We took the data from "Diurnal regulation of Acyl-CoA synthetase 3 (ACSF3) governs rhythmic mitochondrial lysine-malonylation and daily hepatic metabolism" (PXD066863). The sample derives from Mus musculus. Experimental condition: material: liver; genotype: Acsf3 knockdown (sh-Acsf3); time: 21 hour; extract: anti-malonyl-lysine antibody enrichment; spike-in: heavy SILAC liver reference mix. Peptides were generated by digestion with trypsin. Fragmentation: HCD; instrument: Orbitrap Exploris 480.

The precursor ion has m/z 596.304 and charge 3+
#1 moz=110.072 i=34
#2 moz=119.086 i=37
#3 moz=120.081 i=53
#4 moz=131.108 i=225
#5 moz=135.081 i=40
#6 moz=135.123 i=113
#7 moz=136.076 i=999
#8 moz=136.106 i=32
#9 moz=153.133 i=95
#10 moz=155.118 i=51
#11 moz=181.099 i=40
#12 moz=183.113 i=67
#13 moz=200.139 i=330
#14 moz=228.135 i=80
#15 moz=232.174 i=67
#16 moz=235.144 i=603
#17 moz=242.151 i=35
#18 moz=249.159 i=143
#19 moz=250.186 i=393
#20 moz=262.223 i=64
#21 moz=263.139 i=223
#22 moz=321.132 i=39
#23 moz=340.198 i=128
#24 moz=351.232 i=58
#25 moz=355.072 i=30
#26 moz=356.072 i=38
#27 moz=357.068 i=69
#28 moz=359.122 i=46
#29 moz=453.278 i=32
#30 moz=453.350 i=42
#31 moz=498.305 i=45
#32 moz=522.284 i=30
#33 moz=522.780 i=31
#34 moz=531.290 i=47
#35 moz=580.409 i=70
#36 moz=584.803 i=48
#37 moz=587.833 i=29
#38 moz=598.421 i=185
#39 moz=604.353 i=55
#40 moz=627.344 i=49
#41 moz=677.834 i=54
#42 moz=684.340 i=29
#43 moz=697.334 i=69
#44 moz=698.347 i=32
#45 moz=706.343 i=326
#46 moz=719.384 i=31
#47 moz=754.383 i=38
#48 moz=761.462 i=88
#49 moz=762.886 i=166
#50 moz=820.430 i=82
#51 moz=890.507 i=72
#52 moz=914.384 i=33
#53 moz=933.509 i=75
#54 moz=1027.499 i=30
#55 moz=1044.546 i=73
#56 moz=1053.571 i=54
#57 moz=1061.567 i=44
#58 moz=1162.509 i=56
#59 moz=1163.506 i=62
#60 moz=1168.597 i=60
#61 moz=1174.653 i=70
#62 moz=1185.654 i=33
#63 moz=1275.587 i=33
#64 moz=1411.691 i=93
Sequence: VYIGGEDYEK[+6.0201]EFTPK[+6.0201]
P(correct): 0.99
Competing matches: -
Chemical formula: C70[13C]12H119N17O27
Monoisotopic mass: 1785.8864 Da
Matched intensity: 60%
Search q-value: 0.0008
Protein match: Indolethylamine N-methyltransferase (Inmt, P40936)
Protein positions: 5-19
Protein's organism: Mus musculus
Measured neutral mass: 1785.890 Da
What each peak is: 153.133 = y1 | 250.186 = y2 | 351.232 = y3 | 498.305 = y4 | 627.344 = y5 | 761.462 = y6 | 890.507 = y7 | 1053.571 = y8 | 1168.597 = y9 | 584.803 = y9^2 | 677.834 = y11^2 | 1411.691 = y12 | 706.343 = y12^2 | 762.886 = y13^2 | 263.139 = b2 | 135.123 = y1-H2O | 136.106 = y1-NH3 | 232.174 = y2-H2O | 697.334 = y12-H2O^2 | 754.383 = y13-NH3^2 | 235.144 = a2 | 228.135 = int(IGG) | 359.122 = int(GGED) | 120.081 = F immonium | 136.076 = Y immonium